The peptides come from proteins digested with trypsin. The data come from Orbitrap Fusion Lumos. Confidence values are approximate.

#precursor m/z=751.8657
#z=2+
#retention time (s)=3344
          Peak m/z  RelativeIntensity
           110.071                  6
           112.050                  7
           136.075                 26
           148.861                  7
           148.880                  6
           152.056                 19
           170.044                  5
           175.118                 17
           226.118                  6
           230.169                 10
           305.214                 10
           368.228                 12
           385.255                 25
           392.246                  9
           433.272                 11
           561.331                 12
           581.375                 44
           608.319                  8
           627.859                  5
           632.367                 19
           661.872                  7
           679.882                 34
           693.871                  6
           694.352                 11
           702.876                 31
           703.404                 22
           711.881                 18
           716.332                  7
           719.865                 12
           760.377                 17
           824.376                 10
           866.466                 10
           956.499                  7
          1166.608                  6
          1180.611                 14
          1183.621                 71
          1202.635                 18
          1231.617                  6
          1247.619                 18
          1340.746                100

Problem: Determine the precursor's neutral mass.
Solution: From (m/z − 1.00728) × 2 we get 1501.717 Da.

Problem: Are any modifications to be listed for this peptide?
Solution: Yes. The peptide carries the following: a TMTpro tag on the N-terminus, oxidation on M4 and phosphorylation on S5.

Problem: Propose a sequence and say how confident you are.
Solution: [+304.2071]-SSEM[+15.9949]S[+79.9663]PVPLR (confidence 99%)

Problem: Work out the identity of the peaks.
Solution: 175.118 [y1] | 305.214 [intact tag] | 368.228 [y3-NH3] | 385.255 [y3] | 392.246 [b1] | 581.375 [y5] | 608.319 [b3] | 702.876 [parent-H3PO4(2+)] | 719.865 [parent-CH4SO(2+)] | 824.376 [b5-H3PO4]

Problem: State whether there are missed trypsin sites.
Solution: No site was missed.

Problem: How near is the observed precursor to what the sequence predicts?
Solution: The calculated value is m/z 751.8659, and the resulting error is -0.3 ppm.